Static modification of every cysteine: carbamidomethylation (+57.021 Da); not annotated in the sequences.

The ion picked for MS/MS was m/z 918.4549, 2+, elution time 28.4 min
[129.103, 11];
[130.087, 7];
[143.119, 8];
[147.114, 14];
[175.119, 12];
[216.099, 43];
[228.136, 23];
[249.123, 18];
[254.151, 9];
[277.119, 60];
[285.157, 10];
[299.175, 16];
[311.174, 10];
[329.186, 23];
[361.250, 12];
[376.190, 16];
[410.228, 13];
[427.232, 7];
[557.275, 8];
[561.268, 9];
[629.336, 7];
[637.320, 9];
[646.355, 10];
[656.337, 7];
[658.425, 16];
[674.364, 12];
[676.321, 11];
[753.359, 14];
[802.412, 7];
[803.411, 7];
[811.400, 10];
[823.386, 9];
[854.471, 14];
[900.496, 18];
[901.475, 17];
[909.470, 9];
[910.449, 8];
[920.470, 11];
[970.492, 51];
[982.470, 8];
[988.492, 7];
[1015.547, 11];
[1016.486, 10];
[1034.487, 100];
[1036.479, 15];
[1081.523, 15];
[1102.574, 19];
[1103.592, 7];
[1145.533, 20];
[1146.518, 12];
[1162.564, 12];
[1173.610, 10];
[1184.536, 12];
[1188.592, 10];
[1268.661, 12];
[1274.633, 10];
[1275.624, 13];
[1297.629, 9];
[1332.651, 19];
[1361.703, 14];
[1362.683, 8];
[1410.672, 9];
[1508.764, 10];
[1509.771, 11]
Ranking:
* FEVQGLQPNGEEM(ox)TLK | high, 99%
PTMs: oxidation on M13; Elemental formula: C79H126N20O28S; Error: +9.9 ppm; Intensity explained: 49%; Bond coverage: 10 of 15; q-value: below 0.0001; Protein match: Ubiquitin-like modifier-activating enzyme 1 (UBA1, P22314); Location: 958-973; Species: Homo sapiens; Observed mass: 1834.895 Da; Residues whose order the peaks leave open: F1-E2, P8-N9, G10-E11, E12-M13, T14-L15
Identified fragments:
mz,ion
129.103,y(1)-H2O+
130.087,y(1)-NH3+
147.114,y(1)+
249.123,a(2)+
277.119,b(2)+
285.157,int. VQG
299.175,int. QGL
361.250,y(3)+
376.190,b(3)+
427.232,int. QGLQ
561.268,b(5)+
637.320,y(5)+
646.355,a(6)+
656.337,b(6)-H2O+
674.364,b(6)+
802.412,b(7)+
803.411,b(7)+ iso1
823.386,y(7)+
970.492,y(9)-CH4SO+
1016.486,y(9)-H2O+
1034.487,y(9)+
1145.533,y(10)-NH3+
1268.661,y(12)-CH4SO+
1275.624,y(11)+
1332.651,y(12)+
Probable co-eluting peptide: SQIFSTASDNQPTVTIK, 2+, precursor 918.98. Ions: b(2)+ 216.099, b(3)+ 329.186, y(9)+ 1015.547, y(10)+ 1102.574, y(11)+ 1173.610, y(13)+ 1361.703, y(14)+ 1508.764

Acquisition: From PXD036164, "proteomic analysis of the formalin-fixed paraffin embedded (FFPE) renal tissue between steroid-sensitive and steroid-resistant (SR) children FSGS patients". Taxonomy: Homo sapiens. Conditions of this sample: material: kidney biopsy, formalin-fixed paraffin-embedded; clinical group: focal segmental glomerulosclerosis (children). Proteins were subjected to digestion with trypsin. These are HCD spectra acquired on Q Exactive HF.